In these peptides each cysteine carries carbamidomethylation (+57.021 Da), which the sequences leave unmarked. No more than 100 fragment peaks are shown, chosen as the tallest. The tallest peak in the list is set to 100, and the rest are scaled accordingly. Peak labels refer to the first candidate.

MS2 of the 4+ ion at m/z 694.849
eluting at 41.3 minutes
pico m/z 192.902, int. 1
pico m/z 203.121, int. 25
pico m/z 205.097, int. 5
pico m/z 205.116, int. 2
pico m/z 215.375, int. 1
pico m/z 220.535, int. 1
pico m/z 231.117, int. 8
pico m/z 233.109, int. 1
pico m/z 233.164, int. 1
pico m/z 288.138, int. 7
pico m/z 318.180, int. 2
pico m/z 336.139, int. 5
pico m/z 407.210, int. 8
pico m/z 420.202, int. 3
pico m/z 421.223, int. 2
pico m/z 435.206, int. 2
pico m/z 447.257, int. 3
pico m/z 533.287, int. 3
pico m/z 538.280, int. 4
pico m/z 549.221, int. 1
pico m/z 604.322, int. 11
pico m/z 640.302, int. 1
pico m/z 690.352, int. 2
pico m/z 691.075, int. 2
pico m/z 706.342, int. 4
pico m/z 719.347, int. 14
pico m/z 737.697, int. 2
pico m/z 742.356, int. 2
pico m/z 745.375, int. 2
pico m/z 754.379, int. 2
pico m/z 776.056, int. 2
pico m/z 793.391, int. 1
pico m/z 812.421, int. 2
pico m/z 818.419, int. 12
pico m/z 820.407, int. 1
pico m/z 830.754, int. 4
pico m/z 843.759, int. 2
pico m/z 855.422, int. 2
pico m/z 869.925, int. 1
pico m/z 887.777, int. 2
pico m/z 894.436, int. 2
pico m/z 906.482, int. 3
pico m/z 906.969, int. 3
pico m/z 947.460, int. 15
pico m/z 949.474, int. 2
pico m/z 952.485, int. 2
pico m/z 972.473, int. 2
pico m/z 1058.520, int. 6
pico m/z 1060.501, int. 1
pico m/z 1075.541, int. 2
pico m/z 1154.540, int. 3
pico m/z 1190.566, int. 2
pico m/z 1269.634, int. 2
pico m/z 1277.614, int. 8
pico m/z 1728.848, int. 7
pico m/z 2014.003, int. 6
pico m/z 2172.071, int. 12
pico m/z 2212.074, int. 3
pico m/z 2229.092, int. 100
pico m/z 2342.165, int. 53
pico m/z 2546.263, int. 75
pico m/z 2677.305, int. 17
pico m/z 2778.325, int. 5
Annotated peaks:
y21: 2229.092
y24: 2546.263
y22: 2342.165
a2: 203.121
y25: 2677.305
y8: 947.460
y6: 719.347
y20: 2172.071
y7: 818.419
y5: 604.322
b2: 231.117
a4: 407.210
y11: 1277.614
b3: 288.138
y9-NH3: 1058.520
y18: 2014.003
int MGF: 336.139
int GF: 205.097
y9²⁺: 538.280
y3: 420.202
y21-NH3: 2212.074
y4: 533.287
y16²⁺: 906.482
int GFI: 318.180
b4: 435.206
b8-H2O: 745.375
prec-H2O⁴⁺: 690.352
Leading candidate: VMGFIGGTSDRPAPISDKEVDAIMNR
Estimated probability: 99%
Modifications: none
Residues the ladder does not order: G7-T8, S9-D10, R11-I15, S16-D17, M24-R26

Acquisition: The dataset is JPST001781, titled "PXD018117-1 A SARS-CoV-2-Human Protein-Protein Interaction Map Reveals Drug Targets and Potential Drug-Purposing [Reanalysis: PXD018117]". The digesting enzyme was trypsin. Instrument: Q Exactive Plus.